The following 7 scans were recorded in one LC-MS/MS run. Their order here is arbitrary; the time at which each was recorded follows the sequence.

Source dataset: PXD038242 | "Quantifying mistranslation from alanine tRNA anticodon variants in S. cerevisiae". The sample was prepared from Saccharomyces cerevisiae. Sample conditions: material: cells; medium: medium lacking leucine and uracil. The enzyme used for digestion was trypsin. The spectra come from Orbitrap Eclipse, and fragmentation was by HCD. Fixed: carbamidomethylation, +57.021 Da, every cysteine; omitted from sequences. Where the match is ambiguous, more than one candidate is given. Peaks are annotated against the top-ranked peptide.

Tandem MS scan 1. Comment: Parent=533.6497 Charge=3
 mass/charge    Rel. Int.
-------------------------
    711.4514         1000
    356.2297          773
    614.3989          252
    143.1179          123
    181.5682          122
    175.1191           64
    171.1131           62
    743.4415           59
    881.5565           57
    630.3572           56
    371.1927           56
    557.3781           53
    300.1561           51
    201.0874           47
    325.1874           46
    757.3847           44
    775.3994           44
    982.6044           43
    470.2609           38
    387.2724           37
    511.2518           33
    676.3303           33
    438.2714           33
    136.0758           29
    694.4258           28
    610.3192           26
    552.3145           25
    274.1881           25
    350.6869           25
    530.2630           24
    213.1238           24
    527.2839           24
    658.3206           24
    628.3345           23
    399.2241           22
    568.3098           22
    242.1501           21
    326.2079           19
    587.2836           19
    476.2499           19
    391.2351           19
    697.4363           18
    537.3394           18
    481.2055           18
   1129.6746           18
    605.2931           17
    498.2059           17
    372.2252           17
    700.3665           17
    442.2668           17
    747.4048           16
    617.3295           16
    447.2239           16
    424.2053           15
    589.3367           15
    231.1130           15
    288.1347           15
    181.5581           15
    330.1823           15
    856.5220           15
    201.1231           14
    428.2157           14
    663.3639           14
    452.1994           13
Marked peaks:
y6 711.45
y6^2 356.23
y5 614.40
a2 143.12
y1 175.12
b2 171.11
y8 881.56
b4 371.19
y4 557.38
internal VAE 300.16
internal AE 201.09
internal PGK(ac) 325.19
b8-H2O 757.38
b8 775.40
y9 982.60
b5 470.26
y3 387.27
internal IPGK(ac) 438.27
y6-NH3 694.43
y2 274.19
internal VAEV 399.22
b3 242.15
internal PGK(ac)LV 537.34
y10 1129.67
b7-H2O 700.37
a5 442.27
a8 747.40
b6 617.33
internal AEVF 447.22
a6 589.34
What it could be:
1. AVAEVFTGIPGK(ac)LVR [99%]
Eluted at 75.5 min

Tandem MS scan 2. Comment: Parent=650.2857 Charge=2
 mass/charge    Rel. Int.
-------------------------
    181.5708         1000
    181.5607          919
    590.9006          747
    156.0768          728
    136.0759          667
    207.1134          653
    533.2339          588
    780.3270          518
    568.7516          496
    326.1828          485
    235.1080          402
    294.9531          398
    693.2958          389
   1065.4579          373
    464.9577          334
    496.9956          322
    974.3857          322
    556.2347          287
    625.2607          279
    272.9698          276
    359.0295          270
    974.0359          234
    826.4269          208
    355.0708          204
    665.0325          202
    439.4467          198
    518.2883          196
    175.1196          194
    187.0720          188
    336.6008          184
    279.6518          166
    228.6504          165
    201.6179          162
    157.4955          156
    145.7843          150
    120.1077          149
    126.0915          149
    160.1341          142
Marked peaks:
y1 156.08
imm. Y 136.08
a2 207.11
y9^2 533.23
y6 780.33
y10^2 568.75
y2 326.18
b2 235.11
y5 693.30
y9 1065.46
b9 974.39
y4 556.23
internal GE 187.07
imm. K(ac)-NH3 126.09
What it could be:
1. YAGEVSHDDK(ac)H [99%]
Eluted at 11.3 min

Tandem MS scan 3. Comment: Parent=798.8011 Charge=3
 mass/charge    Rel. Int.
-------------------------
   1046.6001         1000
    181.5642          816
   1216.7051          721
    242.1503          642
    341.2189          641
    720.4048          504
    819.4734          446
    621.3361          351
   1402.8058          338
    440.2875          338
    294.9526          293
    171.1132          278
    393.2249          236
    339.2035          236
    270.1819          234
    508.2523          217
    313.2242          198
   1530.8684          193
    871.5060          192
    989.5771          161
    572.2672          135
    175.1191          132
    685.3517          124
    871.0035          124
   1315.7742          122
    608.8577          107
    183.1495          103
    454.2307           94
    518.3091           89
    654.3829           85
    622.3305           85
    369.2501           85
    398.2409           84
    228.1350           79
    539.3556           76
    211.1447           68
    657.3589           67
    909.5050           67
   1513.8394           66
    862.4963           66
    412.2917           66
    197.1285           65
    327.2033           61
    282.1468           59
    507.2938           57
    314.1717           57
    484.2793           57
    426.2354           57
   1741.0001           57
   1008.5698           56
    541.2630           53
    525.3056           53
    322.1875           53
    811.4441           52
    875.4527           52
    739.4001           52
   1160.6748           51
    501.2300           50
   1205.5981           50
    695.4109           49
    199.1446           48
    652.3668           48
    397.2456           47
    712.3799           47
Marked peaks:
y9 1046.60
y10 1216.71
b3 242.15
b4 341.22
y6 720.40
y7 819.47
y5 621.34
y12 1402.81
b5 440.29
b2 171.11
y3 393.22
internal PIQ 339.20
internal VK(ac) 270.18
y4 508.25
a4 313.22
y13 1530.87
y15^2 M+1 871.51
y8 989.58
y1 175.12
y15^2 871.00
y11 1315.77
y10^2 608.86
internal PI-CO 183.15
internal DPIQ 454.23
b7 654.38
internal K(ac)VV 369.25
internal K(ac)GK(ac) 398.24
internal K(ac)G 228.14
b6 539.36
internal PI 211.14
y13-NH3 1513.84
y15-NH3^2 862.50
a5 412.29
internal VK(ac)G 327.20
internal VVD 314.17
internal PIQS 426.24
y15 1741.00
internal PIQSV 525.31
y2 322.19
b12-H2O 1160.67
internal PIQSVK(ac) 695.41
internal VV 199.14
What it could be:
1. AVAVVVDPIQSVK(ac)GK(ac)VVIDAFR [90%]
Eluted at 99.1 min

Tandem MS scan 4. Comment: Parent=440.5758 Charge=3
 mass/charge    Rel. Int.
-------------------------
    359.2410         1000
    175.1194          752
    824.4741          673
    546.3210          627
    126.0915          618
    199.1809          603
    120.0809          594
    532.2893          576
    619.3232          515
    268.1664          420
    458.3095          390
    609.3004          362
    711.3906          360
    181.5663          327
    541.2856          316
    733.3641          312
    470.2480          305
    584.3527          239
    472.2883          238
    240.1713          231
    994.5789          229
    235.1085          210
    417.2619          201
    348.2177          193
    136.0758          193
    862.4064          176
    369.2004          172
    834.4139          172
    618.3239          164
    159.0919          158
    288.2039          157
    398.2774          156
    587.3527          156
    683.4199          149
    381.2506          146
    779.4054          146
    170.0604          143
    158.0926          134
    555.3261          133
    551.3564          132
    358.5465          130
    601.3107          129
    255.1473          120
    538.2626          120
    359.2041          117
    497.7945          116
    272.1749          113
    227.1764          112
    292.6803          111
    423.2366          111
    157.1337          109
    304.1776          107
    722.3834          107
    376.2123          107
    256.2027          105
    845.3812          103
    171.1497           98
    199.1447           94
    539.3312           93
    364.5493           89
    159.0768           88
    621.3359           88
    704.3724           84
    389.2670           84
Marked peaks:
y3 359.24
y1 175.12
imm. F 120.08
b4 532.29
b5 619.32
y4 458.31
b6 733.36
b3 417.26
b7 862.41
a7 834.41
y2 288.20
y5 587.35
y1-NH3 158.09
b5-H2O 601.31
b2 304.18
b7-NH3 845.38
a3 389.27
What it could be:
1. RFLDSNEVAIR [99%]
Eluted at 39.8 min

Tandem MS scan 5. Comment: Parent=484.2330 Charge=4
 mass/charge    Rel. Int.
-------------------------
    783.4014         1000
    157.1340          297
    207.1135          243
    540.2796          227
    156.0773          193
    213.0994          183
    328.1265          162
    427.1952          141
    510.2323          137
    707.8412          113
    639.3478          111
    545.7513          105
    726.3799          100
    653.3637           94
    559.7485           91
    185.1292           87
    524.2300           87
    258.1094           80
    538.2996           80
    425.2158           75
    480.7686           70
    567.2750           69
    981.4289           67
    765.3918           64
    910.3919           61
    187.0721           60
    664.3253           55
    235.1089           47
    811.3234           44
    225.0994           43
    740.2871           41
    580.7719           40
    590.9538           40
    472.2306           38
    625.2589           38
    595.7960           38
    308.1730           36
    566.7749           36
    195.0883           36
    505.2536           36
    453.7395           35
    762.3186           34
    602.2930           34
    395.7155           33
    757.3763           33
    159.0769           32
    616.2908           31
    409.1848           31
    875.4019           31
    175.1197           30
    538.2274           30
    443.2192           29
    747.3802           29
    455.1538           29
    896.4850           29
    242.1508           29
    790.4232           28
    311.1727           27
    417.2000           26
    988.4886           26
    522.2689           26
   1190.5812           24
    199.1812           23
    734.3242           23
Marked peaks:
a2 207.11
y5 540.28
y1 156.08
y2 213.10
y3 328.13
y4 427.20
y12^2 707.84
y6 653.36
internal AGE 258.11
y8^2 480.77
y15^3 567.28
y11^2 664.33
b2 235.11
y16^3 590.95
y12^3 472.23
y10^2 595.80
y2-H2O 195.09
y13^3 505.25
y7^2 395.72
y13^2 757.38
y4-H2O 409.18
internal HDDK(ac) 538.23
y11^3 443.22
internal SHDD 455.15
y7 790.42
y5-H2O 522.27
y10 1190.58
What it could be:
1. YAGEVSHDDK(ac)HIIVDGH [99%]
Eluted at 32.5 min

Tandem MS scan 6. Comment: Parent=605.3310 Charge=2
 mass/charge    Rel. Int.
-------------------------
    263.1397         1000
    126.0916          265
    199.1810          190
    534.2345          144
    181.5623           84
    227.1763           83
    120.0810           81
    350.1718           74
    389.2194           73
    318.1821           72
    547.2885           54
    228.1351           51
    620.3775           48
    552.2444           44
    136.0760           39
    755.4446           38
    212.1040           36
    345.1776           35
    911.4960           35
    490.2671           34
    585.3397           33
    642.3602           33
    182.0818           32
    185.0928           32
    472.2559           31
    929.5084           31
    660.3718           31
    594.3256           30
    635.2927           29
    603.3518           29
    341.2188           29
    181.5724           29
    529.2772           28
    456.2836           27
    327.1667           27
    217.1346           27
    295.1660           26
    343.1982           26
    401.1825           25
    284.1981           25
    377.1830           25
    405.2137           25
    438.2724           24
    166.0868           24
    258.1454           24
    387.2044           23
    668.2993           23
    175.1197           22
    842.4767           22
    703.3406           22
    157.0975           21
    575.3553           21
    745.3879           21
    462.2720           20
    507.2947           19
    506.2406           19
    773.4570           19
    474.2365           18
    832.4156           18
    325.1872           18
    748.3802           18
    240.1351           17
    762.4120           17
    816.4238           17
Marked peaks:
y2 263.14
imm. K(ac)-NH3 126.09
a2 199.18
b2 227.18
imm. F 120.08
y3 350.17
internal AFK(ac) 389.22
internal FK(ac) 318.18
b7-H2O 755.44
internal K(ac)SS 345.18
internal TAFK(ac) 490.27
b6-H2O 585.34
internal SP 185.09
b9-H2O 929.51
b6 603.35
b5 456.28
internal K(ac)SS-H2O 327.17
internal LGTA 343.20
b3 284.20
internal GTAF 377.18
internal FK(ac)S 405.21
b5-H2O 438.27
y1 166.09
internal K(ac)S 258.15
internal FK(ac)S-H2O 387.20
b8-H2O 842.48
internal SP-CO 157.10
a6 575.36
b7 773.46
internal K(ac)S-H2O 240.14
What it could be:
1. LLGTAFK(ac)SSPF [99%]
Eluted at 80.3 min

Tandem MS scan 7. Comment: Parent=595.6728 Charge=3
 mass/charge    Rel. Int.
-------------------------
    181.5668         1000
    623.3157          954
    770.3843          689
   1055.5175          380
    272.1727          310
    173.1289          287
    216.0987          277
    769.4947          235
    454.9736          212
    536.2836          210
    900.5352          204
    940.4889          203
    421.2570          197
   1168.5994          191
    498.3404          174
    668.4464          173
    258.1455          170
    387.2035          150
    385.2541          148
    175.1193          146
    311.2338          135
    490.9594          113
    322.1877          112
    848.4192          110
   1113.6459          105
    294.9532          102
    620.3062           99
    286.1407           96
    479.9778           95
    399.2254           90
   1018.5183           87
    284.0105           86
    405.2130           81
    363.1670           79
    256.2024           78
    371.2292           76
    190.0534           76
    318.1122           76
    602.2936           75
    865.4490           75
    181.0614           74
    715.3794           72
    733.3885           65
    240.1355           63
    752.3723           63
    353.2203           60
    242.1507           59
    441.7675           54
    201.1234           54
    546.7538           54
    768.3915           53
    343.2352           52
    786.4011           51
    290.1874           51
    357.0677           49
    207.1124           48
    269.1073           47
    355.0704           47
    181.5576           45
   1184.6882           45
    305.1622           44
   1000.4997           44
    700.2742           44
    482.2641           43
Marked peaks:
y2 272.17
a2 173.13
y6 769.49
y7 900.54
y4 498.34
y5 668.45
b3 258.15
y3 385.25
y1 175.12
y10 1113.65
b4 371.23
b3-H2O 240.14
b4-H2O 353.22
y7-H2O^2 441.77
b2 201.12
b9-H2O 768.39
a4 343.24
b9 786.40
y11 1184.69
b5-H2O 482.26
What it could be:
1. SLGIETAGGVMTK(ac)LIPR [99%]
Eluted at 84.6 min